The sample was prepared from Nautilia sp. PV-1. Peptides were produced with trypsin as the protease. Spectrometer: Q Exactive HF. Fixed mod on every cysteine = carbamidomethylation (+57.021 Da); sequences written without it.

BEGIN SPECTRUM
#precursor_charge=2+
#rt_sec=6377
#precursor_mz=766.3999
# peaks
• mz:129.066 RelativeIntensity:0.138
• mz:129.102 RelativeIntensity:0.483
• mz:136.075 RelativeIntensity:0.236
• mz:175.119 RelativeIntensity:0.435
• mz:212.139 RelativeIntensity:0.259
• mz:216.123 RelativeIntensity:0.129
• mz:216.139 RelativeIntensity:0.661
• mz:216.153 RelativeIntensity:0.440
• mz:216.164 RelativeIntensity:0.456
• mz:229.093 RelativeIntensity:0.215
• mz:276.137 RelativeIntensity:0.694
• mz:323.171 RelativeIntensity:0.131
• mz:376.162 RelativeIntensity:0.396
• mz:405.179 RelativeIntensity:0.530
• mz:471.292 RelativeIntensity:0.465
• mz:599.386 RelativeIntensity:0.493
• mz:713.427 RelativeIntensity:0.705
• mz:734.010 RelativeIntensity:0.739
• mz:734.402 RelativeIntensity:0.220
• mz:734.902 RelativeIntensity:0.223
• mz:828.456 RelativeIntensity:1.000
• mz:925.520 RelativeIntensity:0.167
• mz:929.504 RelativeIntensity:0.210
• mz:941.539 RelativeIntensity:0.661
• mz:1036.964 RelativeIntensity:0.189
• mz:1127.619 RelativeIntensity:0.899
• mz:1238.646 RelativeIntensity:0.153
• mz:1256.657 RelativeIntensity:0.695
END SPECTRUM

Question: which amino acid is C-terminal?
The residue is arginine (R).

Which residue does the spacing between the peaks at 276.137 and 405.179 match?
Between the peaks lies a gap of 129.042, matching glutamate (E), for which the residue mass is 129.043.

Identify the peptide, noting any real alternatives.
  M[Oxidation]KEWLDNPTLLR (prob. 99%)

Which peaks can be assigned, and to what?
175.119 = y_1 | 212.139 = b_2-CH4SO | 276.137 = b_2 | 405.179 = b_3 | 599.386 = y_5 | 713.427 = y_6 | 734.402 = p-CH4SO 2+ | 734.902 = p-CH4SO 2+ iso1 | 828.456 = y_7 | 941.539 = y_8 | 1127.619 = y_9 | 1238.646 = y_10-H2O | 1256.657 = y_10

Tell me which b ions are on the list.
b2 and b3.

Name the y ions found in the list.
y1, y5, y6, y7, y8, y9 and y10.

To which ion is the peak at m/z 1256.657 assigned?
That peak, m/z 1256.657, is y_10: the last 10 residues (EWLDNPTLLR), charge 1+.

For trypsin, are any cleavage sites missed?
1 altogether: after K2.